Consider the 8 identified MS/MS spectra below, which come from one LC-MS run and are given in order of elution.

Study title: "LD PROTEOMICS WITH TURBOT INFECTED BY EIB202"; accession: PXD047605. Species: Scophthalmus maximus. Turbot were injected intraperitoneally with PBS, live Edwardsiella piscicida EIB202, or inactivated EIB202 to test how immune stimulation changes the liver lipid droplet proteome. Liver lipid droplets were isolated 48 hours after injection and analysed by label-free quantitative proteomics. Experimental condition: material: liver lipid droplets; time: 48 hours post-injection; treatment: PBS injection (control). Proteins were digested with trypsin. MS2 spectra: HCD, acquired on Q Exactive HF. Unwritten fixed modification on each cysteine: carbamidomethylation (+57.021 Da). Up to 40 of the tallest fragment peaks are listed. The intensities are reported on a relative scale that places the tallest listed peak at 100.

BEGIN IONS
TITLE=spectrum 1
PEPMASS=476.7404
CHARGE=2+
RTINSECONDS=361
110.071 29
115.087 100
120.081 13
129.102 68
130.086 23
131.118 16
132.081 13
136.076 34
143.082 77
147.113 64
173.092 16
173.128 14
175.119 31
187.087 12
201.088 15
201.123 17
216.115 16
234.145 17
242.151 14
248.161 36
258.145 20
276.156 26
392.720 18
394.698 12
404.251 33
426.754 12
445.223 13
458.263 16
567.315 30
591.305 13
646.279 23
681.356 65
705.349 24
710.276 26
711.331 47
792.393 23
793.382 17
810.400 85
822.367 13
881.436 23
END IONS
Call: AAENYGVTK, confident, 99%
Modifications: none; Calculated monoisotopic mass: 951.4662 Da; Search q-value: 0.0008
Explained peaks: 147.113 = y1, 248.161 = y2, 404.251 = y4, 567.315 = y5, 681.356 = y6, 810.400 = y7, 881.436 = y8, 143.082 = b2, 129.102 = y1-18, 130.086 = y1-17, 792.393 = y7-18, 115.087 = a2, 173.092 = internal-AE-28, 173.128 = internal-VT-28, 201.088 = internal-AE, 201.123 = internal-VT, 258.145 = internal-GVT, 136.076 = immonium Y

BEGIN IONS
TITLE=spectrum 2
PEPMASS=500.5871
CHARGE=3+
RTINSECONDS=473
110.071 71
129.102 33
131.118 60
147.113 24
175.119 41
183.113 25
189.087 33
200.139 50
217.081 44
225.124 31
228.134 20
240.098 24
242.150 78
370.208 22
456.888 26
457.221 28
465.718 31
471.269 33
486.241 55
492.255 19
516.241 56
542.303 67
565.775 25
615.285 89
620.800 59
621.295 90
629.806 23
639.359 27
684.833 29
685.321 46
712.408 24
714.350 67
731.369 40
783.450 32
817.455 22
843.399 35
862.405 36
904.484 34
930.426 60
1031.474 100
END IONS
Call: IQQVTSEVESHSR, confident, 99%
Modifications: none; Calculated monoisotopic mass: 1498.7376 Da; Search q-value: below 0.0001
Explained peaks: 175.119 = y1, 486.241 = y4, 615.285 = y5, 714.350 = y6, 843.399 = y7, 930.426 = y8, 465.718 = y8^2+, 1031.474 = y9, 516.241 = y9^2+, 565.775 = y10^2+, 629.806 = y11^2+, 242.150 = b2, 370.208 = b3, 620.800 = y11-18^2+, 621.295 = y11-17^2+, 684.833 = y12-18^2+, 685.321 = y12-17^2+, 225.124 = b2-17, 189.087 = internal-TS, 200.139 = internal-QV-28, 217.081 = internal-SE, 228.134 = internal-QV, 110.071 = immonium H

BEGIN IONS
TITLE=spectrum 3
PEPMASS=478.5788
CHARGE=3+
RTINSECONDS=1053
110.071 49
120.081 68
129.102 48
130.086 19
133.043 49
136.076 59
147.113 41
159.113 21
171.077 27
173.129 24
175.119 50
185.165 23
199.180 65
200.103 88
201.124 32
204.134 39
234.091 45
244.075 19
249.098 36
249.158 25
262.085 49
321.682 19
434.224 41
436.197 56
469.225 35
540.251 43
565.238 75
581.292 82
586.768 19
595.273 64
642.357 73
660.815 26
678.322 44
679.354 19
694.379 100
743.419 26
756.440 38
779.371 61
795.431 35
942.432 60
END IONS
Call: LLQHYTLETCR, confident, 99%
Modifications: only the fixed ones; Calculated monoisotopic mass: 1432.7133 Da; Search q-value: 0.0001
Explained peaks: 175.119 = y1, 436.197 = y3, 565.238 = y4, 678.322 = y5, 779.371 = y6, 942.432 = y7, 540.251 = y8^2+, 660.815 = y10^2+, 595.273 = y9-18^2+, 199.180 = a2, 110.071 = immonium H, 133.043 = immonium C(cam), 136.076 = immonium Y

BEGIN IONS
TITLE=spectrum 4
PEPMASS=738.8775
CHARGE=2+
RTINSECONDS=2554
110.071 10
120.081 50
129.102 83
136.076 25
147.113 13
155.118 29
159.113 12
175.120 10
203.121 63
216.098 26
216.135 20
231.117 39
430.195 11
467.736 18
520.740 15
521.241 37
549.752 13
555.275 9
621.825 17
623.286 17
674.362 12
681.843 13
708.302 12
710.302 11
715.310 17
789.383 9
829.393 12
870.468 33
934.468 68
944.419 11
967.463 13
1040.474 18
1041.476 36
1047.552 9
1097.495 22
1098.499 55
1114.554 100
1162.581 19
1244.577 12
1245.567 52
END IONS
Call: SGAVDLPM(+15.99)VTDSIR, fairly confident, 90%
Modifications: oxidation on M8; Calculated monoisotopic mass: 1475.7290 Da; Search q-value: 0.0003
Explained peaks: 175.120 = y1, 934.468 = y8, 467.736 = y8^2+, 1047.552 = y9, 1162.581 = y10, 216.098 = b3, 430.195 = b5, 870.468 = y8-64

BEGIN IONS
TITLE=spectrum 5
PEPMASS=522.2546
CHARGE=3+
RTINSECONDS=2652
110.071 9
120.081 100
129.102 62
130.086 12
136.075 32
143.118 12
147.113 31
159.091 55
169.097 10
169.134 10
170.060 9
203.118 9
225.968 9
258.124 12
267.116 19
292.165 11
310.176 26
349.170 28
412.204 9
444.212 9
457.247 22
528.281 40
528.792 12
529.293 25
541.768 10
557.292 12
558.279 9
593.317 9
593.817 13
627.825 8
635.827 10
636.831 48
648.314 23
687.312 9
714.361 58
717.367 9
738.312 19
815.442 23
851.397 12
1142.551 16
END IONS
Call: MYKEEGIWAFYK, confident, 99%
Modifications: none; Calculated monoisotopic mass: 1563.7432 Da; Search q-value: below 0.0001
Explained peaks: 147.113 = y1, 310.176 = y2, 457.247 = y3, 528.281 = y4, 714.361 = y5, 1142.551 = y9, 635.827 = y10^2+, 738.312 = b6, 851.397 = b7, 129.102 = y1-18, 130.086 = y1-17, 292.165 = y2-18, 349.170 = y5-17^2+, 267.116 = a2, 258.124 = internal-WA, 444.212 = internal-KEEG, 120.081 = immonium F, 136.075 = immonium Y, 159.091 = immonium W

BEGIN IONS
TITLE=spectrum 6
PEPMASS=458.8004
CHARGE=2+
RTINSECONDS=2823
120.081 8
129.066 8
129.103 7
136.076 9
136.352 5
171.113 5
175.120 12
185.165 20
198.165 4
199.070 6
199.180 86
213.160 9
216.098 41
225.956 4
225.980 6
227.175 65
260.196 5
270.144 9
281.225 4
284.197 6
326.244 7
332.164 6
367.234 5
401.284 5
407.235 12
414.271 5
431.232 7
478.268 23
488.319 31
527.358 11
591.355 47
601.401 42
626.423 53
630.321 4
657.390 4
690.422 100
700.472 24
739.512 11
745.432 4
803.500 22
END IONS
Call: ILVLAM(+15.99)LK, confident, 99%
Modifications: oxidation on M6; Calculated monoisotopic mass: 915.5827 Da; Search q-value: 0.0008
Explained peaks: 260.196 = y2, 407.235 = y3, 478.268 = y4, 591.355 = y5, 690.422 = y6, 803.500 = y7, 227.175 = b2, 326.244 = b3, 657.390 = b6, 129.103 = y1-18, 414.271 = y4-64, 527.358 = y5-64, 626.423 = y6-64, 739.512 = y7-64, 199.180 = a2, 185.165 = internal-LV-28, 213.160 = internal-LV, 284.197 = internal-VLA, 332.164 = internal-LAM(+15.99), 431.232 = internal-VLAM(+15.99)

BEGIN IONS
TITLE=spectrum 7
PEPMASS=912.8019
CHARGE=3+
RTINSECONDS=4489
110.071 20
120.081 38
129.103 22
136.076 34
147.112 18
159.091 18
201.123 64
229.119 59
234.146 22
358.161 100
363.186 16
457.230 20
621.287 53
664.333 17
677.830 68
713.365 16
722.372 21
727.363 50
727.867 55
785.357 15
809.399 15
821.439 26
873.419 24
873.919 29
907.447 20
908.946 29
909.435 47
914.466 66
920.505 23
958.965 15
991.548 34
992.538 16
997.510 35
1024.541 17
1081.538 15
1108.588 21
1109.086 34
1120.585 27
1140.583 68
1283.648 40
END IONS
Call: DLEVPHFHHELVYEAVVM(+15.99)VLESK, fairly confident, 90%
Modifications: oxidation on M18; Calculated monoisotopic mass: 2735.3629 Da; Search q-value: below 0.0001
Explained peaks: 147.112 = y1, 234.146 = y2, 363.186 = y3, 722.372 = y6, 821.439 = y7, 920.505 = y8, 991.548 = y9, 1120.585 = y10, 1283.648 = y11, 1140.583 = y19^2+, 229.119 = b2, 358.161 = b3, 457.230 = b4, 621.287 = b10^2+, 677.830 = b11^2+, 727.363 = b12^2+, 873.419 = b14^2+, 908.946 = b15^2+, 1081.538 = b18^2+, 129.103 = y1-18, 201.123 = a2, 110.071 = immonium H, 120.081 = immonium F, 136.076 = immonium Y, 727.867 = b12^2+ 13C, 873.919 = b14^2+ 13C

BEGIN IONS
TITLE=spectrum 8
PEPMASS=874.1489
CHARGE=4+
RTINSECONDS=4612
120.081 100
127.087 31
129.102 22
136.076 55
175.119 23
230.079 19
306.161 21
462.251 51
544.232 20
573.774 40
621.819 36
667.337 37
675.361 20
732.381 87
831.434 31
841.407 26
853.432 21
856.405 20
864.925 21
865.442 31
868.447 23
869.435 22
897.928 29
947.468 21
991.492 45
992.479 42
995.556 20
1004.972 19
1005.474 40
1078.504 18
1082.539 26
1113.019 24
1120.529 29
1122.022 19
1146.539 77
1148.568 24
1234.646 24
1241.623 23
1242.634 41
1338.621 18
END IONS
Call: DHDKPISQVLAEMTDGGVDFSMECVGNVGVMR, fairly confident, 90%
Modifications: only the fixed ones; Calculated monoisotopic mass: 3492.5782 Da; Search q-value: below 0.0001
Explained peaks: 175.119 = y1, 306.161 = y2, 462.251 = y4, 675.361 = y6, 732.381 = y7, 991.492 = y9, 1120.529 = y10, 1338.621 = y12, 667.337 = b12^2+, 897.928 = b17^2+, 947.468 = b18^2+, 1004.972 = b19^2+, 1078.504 = b20^2+, 1122.022 = b21^2+, 1113.019 = b21-18^2+, 230.079 = internal-DGG, 120.081 = immonium F, 1005.474 = b19^2+ 13C